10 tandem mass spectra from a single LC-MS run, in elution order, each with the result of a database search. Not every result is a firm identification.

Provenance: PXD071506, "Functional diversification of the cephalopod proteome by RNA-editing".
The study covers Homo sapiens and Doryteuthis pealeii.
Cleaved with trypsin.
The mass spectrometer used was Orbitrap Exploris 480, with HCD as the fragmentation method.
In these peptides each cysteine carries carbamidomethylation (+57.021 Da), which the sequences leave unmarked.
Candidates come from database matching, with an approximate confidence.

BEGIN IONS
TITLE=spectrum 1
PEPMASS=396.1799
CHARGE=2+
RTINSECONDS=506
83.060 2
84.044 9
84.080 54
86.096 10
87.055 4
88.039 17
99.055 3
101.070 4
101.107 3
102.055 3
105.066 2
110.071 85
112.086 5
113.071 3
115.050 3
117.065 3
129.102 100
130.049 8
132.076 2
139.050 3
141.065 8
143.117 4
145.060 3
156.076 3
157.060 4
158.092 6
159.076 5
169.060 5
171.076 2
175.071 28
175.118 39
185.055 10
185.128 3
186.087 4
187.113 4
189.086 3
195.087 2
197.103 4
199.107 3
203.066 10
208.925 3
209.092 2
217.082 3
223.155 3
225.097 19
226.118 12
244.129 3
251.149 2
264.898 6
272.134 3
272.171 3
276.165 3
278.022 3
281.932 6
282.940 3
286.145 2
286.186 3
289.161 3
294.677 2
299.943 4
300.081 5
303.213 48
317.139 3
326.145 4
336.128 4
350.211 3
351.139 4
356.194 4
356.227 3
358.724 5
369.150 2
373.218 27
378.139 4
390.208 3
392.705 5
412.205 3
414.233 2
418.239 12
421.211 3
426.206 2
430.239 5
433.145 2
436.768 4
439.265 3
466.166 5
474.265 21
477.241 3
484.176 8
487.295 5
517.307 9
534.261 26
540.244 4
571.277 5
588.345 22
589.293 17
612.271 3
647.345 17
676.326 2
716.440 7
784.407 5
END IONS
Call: unassigned

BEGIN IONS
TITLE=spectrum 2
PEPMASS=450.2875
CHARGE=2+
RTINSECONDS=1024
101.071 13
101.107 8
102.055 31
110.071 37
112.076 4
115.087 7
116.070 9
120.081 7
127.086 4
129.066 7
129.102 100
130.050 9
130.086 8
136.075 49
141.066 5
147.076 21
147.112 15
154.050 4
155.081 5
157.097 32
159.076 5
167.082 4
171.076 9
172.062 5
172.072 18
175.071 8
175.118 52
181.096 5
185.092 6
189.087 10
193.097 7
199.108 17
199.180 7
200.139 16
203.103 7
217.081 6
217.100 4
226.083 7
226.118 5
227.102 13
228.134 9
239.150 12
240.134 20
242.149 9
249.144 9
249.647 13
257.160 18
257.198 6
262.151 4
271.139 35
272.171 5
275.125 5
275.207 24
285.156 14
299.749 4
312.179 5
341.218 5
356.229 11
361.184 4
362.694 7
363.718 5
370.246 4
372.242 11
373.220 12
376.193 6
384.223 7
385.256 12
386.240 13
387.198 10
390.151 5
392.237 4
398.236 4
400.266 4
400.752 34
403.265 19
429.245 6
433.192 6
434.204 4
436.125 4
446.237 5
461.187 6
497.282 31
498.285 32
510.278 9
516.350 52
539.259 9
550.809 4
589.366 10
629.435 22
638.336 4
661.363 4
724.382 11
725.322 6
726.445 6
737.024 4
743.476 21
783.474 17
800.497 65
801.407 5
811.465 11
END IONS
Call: unassigned

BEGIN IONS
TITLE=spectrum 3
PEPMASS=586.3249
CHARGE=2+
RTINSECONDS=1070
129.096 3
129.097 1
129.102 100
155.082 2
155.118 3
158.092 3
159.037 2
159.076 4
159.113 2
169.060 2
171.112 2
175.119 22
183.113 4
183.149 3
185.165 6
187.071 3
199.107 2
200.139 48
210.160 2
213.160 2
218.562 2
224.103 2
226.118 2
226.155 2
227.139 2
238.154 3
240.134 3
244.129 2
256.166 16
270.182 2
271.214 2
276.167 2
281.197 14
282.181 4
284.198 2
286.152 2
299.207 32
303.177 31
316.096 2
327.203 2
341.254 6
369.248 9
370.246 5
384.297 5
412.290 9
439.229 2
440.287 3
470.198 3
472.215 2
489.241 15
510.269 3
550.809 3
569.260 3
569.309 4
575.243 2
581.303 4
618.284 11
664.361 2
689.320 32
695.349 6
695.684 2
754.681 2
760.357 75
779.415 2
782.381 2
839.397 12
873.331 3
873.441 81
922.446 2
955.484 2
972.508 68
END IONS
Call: unknown

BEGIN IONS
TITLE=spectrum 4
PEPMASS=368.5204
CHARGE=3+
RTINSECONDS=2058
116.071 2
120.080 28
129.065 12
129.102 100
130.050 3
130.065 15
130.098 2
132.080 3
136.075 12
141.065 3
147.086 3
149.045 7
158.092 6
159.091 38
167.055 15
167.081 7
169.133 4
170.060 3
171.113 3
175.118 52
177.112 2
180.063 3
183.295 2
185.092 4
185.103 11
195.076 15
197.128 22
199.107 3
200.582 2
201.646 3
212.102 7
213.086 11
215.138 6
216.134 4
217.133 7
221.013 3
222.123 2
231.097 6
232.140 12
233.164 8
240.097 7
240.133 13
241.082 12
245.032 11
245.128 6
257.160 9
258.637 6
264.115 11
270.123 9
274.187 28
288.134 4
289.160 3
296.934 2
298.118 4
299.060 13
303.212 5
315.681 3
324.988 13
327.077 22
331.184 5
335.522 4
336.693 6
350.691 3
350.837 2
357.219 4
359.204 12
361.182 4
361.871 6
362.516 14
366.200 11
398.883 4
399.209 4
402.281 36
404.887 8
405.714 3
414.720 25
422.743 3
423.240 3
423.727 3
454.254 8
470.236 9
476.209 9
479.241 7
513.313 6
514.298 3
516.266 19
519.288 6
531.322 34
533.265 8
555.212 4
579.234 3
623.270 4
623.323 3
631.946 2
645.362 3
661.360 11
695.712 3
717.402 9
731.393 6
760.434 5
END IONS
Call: QEEWEKVR (firm, 98%)
Intensity explained: 32%; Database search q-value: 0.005
Fragment ions:
175.118	y(1) +R
274.187	y(2) +V
402.281	y(3) +K
201.646	y(3)++
531.322	y(4) +E
717.402	y(5) +W
359.204	y(5)++
423.727	y(6)++ +E
158.092	y(1)-NH3
257.160	y(2)-NH3
513.313	y(4)-H2O
514.298	y(4)-NH3
350.691	y(5)-NH3++
414.720	y(6)-H2O++
479.241	y(7)-H2O++
240.097	b(2)-H2O
241.082	b(2)-NH3
362.516	p-H2O+++
159.091	imm(W)

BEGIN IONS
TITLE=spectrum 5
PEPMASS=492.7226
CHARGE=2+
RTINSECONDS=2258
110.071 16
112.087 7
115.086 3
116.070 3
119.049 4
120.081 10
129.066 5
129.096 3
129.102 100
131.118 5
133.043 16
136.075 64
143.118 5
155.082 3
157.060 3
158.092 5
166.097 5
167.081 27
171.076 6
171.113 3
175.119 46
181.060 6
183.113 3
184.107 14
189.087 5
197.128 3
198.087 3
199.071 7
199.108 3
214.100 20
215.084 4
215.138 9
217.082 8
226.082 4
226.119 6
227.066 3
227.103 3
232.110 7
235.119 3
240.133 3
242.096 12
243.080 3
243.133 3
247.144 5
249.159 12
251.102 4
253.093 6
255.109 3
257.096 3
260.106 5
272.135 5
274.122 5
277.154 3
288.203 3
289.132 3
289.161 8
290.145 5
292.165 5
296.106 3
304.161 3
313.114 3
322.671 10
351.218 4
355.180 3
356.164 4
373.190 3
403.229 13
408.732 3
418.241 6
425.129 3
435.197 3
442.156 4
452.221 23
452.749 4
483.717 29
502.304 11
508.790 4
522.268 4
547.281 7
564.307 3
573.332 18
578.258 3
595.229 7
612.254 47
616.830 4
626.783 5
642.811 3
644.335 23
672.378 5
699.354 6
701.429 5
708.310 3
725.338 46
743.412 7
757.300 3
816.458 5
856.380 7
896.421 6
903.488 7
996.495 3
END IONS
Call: QMLCYNR (good, 95%)
Intensity explained: 39%; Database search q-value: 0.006
Fragment ions:
175.119	y(1) +R
289.161	y(2) +N
452.221	y(3) +Y
612.254	y(4) +C
725.338	y(5) +L
856.380	y(6) +M
260.106	b(2) +QM
373.190	b(3) +L
158.092	y(1)-NH3
272.135	y(2)-NH3
435.197	y(3)-NH3
595.229	y(4)-NH3
708.310	y(5)-NH3
242.096	b(2)-H2O
243.080	b(2)-NH3
355.180	b(3)-H2O
356.164	b(3)-NH3
232.110	a(2)
483.717	p-H2O++
112.087	imm(R-NH3)
133.043	imm(C(cam))
136.075	imm(Y)

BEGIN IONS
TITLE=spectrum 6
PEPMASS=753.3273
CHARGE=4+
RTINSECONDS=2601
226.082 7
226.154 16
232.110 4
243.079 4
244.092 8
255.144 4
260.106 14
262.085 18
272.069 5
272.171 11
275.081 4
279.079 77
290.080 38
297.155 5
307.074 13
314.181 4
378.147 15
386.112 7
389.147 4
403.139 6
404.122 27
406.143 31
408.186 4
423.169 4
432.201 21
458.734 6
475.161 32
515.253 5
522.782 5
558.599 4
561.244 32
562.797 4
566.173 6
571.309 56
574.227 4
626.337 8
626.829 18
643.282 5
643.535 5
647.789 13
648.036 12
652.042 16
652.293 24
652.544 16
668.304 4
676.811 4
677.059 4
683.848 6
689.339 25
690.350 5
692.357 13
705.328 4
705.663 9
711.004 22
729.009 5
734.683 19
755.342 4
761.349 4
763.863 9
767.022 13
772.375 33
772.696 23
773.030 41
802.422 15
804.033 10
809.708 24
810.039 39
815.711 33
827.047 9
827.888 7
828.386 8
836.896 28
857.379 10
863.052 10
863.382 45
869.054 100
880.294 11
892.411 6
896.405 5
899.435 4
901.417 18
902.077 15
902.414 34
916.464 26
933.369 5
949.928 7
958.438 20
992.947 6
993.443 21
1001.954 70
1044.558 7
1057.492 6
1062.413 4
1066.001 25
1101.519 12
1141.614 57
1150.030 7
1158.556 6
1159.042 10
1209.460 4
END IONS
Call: unassigned

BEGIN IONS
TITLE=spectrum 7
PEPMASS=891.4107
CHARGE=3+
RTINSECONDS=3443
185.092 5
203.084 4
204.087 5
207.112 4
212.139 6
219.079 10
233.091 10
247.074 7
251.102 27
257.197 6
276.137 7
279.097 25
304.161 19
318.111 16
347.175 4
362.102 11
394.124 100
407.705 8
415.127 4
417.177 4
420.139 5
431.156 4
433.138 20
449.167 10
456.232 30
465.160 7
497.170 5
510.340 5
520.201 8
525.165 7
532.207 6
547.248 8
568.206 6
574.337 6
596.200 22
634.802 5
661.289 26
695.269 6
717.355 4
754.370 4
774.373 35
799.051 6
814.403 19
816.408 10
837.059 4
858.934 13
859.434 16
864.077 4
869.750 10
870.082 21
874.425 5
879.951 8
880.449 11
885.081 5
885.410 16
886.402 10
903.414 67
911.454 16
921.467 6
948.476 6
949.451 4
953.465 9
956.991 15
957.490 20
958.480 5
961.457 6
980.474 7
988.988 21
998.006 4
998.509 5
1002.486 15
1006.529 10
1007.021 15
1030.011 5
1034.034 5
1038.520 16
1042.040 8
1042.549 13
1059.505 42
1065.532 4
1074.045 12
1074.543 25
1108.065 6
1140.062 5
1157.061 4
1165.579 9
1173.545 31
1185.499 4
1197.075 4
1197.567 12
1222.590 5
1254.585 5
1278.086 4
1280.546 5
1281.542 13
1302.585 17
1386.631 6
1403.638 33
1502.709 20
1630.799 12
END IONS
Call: unknown

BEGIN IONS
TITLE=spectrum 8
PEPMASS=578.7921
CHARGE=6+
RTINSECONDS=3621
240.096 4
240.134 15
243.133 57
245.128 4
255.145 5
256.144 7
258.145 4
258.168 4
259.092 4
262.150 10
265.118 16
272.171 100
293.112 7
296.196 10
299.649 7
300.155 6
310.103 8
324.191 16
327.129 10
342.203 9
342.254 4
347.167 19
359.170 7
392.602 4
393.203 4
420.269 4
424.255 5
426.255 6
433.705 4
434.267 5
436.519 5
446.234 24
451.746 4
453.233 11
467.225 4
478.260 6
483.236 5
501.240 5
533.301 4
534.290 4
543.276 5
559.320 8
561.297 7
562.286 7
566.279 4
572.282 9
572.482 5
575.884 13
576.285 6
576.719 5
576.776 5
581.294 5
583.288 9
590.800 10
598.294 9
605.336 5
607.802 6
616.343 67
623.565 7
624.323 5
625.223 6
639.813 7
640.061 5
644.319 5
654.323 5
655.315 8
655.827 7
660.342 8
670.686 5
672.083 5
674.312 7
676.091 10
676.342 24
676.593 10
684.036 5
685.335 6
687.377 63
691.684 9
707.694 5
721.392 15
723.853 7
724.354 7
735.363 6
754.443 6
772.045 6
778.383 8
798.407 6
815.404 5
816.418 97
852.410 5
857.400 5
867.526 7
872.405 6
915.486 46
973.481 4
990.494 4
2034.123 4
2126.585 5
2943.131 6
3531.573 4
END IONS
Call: no reliable match

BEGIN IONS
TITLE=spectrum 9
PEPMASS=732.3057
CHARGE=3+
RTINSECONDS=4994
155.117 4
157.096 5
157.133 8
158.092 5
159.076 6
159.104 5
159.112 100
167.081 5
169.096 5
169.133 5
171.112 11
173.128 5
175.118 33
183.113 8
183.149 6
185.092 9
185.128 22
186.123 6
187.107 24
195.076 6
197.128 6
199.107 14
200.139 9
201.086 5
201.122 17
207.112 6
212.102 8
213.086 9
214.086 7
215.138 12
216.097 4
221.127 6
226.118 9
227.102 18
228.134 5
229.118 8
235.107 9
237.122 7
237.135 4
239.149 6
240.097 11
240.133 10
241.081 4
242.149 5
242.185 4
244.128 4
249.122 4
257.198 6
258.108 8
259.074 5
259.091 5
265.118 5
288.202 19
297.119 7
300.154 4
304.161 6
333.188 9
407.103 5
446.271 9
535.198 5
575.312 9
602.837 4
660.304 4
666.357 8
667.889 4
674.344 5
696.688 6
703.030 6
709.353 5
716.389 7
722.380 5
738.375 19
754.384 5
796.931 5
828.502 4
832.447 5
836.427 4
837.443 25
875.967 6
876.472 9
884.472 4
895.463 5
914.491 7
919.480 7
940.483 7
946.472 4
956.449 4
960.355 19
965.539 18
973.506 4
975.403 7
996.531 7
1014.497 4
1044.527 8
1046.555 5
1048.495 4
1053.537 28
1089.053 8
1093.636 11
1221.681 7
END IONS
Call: none found

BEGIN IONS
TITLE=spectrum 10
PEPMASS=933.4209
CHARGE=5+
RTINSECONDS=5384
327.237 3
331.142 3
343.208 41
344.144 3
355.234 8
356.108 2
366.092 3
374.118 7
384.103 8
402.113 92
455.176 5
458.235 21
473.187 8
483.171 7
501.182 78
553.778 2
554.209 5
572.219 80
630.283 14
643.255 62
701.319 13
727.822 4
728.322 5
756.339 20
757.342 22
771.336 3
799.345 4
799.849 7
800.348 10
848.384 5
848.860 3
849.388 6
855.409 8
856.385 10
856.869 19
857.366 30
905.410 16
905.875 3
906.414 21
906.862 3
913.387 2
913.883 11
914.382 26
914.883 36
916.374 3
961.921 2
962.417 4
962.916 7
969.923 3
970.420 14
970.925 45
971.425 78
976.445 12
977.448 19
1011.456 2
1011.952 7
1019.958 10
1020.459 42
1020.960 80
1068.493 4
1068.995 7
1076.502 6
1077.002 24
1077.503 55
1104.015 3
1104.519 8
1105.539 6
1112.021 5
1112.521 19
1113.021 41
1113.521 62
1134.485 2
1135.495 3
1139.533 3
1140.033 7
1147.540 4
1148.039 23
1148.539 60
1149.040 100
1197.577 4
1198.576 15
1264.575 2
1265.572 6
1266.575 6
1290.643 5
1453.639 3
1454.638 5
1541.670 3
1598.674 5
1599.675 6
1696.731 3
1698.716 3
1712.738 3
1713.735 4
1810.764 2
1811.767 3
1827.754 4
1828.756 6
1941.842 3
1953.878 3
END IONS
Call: unidentified